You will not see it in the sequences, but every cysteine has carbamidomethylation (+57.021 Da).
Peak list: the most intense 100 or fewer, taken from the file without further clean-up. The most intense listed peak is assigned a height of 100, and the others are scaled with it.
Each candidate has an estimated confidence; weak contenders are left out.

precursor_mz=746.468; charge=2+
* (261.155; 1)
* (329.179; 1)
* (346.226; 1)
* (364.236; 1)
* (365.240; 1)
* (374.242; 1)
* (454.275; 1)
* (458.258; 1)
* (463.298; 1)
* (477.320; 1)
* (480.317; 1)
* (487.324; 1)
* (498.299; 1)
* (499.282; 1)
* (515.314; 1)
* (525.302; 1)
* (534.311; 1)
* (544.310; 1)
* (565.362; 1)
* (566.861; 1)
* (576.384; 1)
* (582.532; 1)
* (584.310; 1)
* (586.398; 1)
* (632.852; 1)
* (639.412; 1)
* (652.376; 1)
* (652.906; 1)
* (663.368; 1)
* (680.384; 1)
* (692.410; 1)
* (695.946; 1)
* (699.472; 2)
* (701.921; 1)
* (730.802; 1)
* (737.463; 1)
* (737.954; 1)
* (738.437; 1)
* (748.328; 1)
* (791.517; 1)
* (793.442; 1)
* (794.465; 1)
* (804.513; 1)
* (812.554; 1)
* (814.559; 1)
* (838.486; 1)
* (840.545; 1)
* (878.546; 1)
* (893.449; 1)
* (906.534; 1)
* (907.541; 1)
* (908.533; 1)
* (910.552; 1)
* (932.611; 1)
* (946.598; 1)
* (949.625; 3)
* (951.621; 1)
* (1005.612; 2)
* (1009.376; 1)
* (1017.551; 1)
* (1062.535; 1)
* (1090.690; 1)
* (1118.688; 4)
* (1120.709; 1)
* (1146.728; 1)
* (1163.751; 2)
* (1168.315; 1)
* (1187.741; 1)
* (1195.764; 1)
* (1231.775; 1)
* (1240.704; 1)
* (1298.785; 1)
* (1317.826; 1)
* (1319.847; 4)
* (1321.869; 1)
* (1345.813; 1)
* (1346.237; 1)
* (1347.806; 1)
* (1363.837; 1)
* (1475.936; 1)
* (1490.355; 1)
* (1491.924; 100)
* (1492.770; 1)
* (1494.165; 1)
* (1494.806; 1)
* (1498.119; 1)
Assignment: TAGVK(hib)HLIVLINK (90%)
Mods: hydroxyisobutyrylation on K5
Calculated monoisotopic mass: 1490.9184 Da
Backbone bonds with an ion: 11 of 12
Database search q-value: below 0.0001
Protein: Eukaryotic peptide chain release factor GTP-binding subunit ERF3A (Gspt1, Q8R050)
Protein's organism: Mus musculus
Order not fixed by the main ion series: G3-V4
Peak identities:
- p, 1491.924
- y11, 1319.847
- b10, 1118.688
- y8, 949.625
- b9, 1005.612
- y9, 1163.751
- y6, 699.472
- y4, 487.324
- y3, 374.242
- a6, 652.376
- b11, 1231.775
- y5, 586.398
- p-NH3^2, 737.954
- p-H2O^2, 737.463
- y2, 261.155
- y12^2, 695.946
- y9-NH3, 1146.728
- a8, 878.546
- b8, 906.534
- b6, 680.384
- y8-NH3, 932.611
- b4, 329.179
- y7, 812.554
- b5-H2O, 525.302
- b12, 1345.813
- a12, 1317.826

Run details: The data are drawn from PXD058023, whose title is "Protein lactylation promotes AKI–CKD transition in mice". Sample source (organism): Mus musculus. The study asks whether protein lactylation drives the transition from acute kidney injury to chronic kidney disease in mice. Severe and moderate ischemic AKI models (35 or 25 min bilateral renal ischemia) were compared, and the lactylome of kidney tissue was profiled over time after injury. Experimental condition: material: kidney. Protease: trypsin. Spectra were acquired on timsTOF Pro. The peak lists were processed by MaxQuant, which moves fragments of known charge to their 1+ m/z.